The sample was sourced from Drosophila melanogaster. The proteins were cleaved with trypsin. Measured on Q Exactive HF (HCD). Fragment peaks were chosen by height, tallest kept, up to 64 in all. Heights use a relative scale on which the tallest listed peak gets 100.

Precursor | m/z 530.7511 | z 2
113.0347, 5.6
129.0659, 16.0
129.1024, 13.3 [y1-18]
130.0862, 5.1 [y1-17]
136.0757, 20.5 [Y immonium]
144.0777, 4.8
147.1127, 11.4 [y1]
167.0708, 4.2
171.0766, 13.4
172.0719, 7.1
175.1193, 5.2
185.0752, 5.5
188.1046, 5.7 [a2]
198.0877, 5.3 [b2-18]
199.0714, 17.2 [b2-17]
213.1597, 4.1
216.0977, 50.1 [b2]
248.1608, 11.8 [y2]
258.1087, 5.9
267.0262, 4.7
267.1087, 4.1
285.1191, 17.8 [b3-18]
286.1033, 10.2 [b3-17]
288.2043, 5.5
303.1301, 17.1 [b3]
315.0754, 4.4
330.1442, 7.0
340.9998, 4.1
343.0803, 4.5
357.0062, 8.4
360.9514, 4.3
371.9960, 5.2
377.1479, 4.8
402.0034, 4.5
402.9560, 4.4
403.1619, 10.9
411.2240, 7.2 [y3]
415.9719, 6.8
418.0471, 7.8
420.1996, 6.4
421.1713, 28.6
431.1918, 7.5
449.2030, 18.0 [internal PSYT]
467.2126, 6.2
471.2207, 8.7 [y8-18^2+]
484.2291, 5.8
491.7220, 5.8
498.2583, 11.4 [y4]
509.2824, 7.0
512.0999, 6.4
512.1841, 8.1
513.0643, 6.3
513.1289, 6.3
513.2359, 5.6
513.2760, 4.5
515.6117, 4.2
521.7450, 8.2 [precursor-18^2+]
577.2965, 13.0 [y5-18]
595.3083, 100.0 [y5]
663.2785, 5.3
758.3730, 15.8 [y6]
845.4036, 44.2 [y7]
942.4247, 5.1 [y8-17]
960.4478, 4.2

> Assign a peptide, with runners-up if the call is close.
TNSYPSYTK
Est. probability: 0.99
Other contenders: none

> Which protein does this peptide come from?
LP21121p (dmCG15098, Q4QQB9), residues 177 to 185.

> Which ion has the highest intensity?
m/z 595.3083 is due to y5, that is, the last 5 residues (PSYTK), charge 1+.

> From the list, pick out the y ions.
y1, y2, y3, y4, y5, y6 and y7.

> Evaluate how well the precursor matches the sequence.
Computed m/z 530.7509, giving +0.3 ppm error.